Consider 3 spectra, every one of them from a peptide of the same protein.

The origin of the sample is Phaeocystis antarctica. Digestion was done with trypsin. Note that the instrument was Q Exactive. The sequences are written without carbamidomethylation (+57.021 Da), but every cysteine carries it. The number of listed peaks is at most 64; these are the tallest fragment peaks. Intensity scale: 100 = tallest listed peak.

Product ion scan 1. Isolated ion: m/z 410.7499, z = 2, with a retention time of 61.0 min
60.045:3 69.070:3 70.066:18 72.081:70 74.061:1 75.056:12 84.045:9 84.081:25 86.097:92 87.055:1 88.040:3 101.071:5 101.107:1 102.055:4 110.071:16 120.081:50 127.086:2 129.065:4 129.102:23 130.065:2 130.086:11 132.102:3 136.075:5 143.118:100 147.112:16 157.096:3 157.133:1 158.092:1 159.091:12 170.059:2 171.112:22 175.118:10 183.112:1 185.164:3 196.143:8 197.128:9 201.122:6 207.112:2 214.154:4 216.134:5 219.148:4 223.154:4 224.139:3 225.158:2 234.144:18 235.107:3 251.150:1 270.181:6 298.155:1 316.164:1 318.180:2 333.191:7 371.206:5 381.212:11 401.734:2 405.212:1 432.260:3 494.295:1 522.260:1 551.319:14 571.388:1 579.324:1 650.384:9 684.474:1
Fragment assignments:
147.11 → y1
234.14 → y2
381.21 → y3
494.30 → y4
551.32 → y5
650.38 → y6
171.11 → b2
270.18 → b3
129.10 → y1-H2O
130.09 → y1-NH3
216.13 → y2-H2O
143.12 → a2
157.10 → internal VG
207.11 → internal FS-CO
235.11 → internal FS
318.18 → internal GLF
405.21 → internal GLFS
60.05 → imm(S)
72.08 → imm(V)
84.08 → imm(K-NH3)
86.10 → imm(L/I)
101.11 → imm(K)
120.08 → imm(F)
Leading candidate: GIVGLFSK [high, 99%]

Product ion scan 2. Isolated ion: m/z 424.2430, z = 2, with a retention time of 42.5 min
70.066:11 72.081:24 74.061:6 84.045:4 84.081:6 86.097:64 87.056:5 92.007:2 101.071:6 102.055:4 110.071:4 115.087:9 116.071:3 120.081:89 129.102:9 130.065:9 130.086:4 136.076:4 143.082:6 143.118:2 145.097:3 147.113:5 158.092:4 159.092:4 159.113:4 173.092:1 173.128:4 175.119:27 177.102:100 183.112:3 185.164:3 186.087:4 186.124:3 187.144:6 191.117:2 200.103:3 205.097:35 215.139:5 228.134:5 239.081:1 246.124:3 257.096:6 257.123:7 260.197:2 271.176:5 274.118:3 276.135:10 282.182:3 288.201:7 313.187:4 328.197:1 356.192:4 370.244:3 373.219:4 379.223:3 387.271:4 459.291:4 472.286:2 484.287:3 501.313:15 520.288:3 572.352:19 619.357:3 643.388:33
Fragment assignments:
175.12 → y1
288.20 → y2
387.27 → y3
501.31 → y4
572.35 → y5
643.39 → y6
205.10 → b2
276.14 → b3
158.09 → y1-NH3
271.18 → y2-NH3
370.24 → y3-NH3
484.29 → y4-NH3
177.10 → a2
115.09 → internal AA-CO
143.08 → internal AA
186.09 → internal AN
257.12 → internal AAN
356.19 → internal AANV
72.08 → imm(V)
86.10 → imm(L/I)
87.06 → imm(N)
120.08 → imm(F)
Leading candidate: GFAANVLR [high, 99%]

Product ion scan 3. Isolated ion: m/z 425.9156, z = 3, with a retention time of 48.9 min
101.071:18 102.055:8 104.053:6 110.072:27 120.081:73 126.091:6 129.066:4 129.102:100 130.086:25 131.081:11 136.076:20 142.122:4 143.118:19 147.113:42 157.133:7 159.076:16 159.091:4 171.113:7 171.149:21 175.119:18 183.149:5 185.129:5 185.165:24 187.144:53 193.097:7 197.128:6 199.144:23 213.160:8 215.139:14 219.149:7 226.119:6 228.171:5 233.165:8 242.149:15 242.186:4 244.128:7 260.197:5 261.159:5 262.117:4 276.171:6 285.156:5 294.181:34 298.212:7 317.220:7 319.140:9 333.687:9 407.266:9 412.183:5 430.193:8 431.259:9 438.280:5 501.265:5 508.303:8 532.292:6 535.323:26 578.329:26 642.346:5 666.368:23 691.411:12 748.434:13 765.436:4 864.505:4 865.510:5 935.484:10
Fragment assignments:
147.11 → y1
294.18 → y2
407.27 → y3
535.32 → y5
691.41 → y7
935.48 → y9
532.29 → y10^2+
213.16 → b2
642.35 → b6
129.10 → y1-H2O
130.09 → y1-NH3
276.17 → y2-H2O
185.17 → a2
242.15 → internal GAI
285.16 → internal GVGA
430.19 → internal KDEG
102.06 → imm(E)
120.08 → imm(F)
Leading candidate: IVKDEGVGAIFK [high, 99%]

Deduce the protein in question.
ADP/ATP translocase (PANT1444_LOCUS9932, A0A7S0HHP4).

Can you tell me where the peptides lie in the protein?
GIVGLFSK (256-263), IVKDEGVGAIFK (311-322), GFAANVLR (323-330).

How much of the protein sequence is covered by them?
Out of 349 residues, 28; that is 8%.